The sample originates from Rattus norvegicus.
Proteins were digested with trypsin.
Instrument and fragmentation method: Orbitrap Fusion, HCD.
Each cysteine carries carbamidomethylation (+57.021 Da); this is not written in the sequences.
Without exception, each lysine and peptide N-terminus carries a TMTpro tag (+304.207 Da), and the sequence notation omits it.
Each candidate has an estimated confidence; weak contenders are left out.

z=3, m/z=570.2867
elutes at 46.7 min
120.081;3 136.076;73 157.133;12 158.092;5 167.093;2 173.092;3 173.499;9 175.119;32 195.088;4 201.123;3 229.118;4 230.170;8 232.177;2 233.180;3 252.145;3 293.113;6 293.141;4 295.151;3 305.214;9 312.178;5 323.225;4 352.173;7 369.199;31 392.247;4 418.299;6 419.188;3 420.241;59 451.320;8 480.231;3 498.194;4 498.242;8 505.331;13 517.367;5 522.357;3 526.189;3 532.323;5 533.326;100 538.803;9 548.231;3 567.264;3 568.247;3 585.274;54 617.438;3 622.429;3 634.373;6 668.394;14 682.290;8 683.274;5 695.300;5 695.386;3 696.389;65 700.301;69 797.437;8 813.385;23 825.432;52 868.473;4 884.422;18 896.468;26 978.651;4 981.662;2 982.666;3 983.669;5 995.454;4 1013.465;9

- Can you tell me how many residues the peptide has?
  Length: 12 residues.

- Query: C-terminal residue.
  Arginine, i.e. R.

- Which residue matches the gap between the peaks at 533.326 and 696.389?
  Measured gap 163.063 versus residue mass 163.063: a match to tyrosine (Y).

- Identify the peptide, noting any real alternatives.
  1) DLYEAIDSEGHR (confident)

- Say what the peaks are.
  136.076 is immonium Y, 158.092 is y1-NH3, 167.093 is internal GH-CO, 175.119 is y1, 195.088 is internal GH, 201.123 is internal ID-CO, 229.118 is internal ID, 293.113 is internal YE, 293.141 is y5 2+, 295.151 is y2-NH3, 305.214 is tag ion, 312.178 is y2, 352.173 is y3-NH3, 369.199 is y3, 392.247 is a1, 420.241 is b1, 480.231 is y4-H2O, 498.242 is y4, 505.331 is a2, 533.326 is b2, 567.264 is y5-H2O, 568.247 is y5-NH3, 585.274 is y5, 668.394 is a3, 682.290 is y6-H2O, 683.274 is y6-NH3, 696.389 is b3, 700.301 is y6, 797.437 is a4, 813.385 is y7, 825.432 is b4, 868.473 is a5, 884.422 is y8, 896.468 is b5, 995.454 is y9-H2O, 1013.465 is y9

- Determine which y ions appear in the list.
  y1, y2, y3, y4, y5, y6, y7, y8 and y9.

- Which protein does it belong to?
  Small integral membrane protein 8 (Smim8, A6IIN4), residues 76 to 87.

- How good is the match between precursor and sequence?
  Since the calculated m/z is 570.2869, the error works out to -0.3 ppm.